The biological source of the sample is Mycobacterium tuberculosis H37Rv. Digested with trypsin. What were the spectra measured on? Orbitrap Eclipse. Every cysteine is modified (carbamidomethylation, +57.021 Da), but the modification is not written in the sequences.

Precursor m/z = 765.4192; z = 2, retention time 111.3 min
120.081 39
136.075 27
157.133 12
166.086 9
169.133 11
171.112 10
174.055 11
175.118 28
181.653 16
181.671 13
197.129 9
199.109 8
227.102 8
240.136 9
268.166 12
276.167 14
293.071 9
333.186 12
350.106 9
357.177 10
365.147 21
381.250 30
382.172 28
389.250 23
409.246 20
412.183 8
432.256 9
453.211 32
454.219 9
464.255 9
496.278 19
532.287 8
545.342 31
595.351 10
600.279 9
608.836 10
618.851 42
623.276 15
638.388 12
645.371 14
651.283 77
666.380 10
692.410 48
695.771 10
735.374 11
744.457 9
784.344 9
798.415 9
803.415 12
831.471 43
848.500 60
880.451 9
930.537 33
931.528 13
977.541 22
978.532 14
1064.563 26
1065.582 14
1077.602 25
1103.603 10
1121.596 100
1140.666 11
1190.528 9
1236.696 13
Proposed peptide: (-17.03)-QLAIGSEGVFGVITR
How sure: 99%
Modifications: cyclisation to pyroglutamate on the N-terminus; Formula: C69H112N18O21; Theoretical neutral mass: 1528.8249 Da; Error: -0.7 ppm; Protein: Possible flavoprotein (Rv2251, L0TBR2); Position in protein: 201-215; Observed mass: 1528.824 Da
Assignments: y1 (175.118); y2 (276.167); y3 (389.250); y5 (545.342); y6 (692.410); y8 (848.500); y9 (977.541); y10 (1064.563); y11 (1121.596); b4 (409.246); y8-NH3 (831.471); y12-H2O 2+ (608.836); a2 (197.129); a3 (268.166); a4 (381.250); int. IG (171.112); imm F (120.081)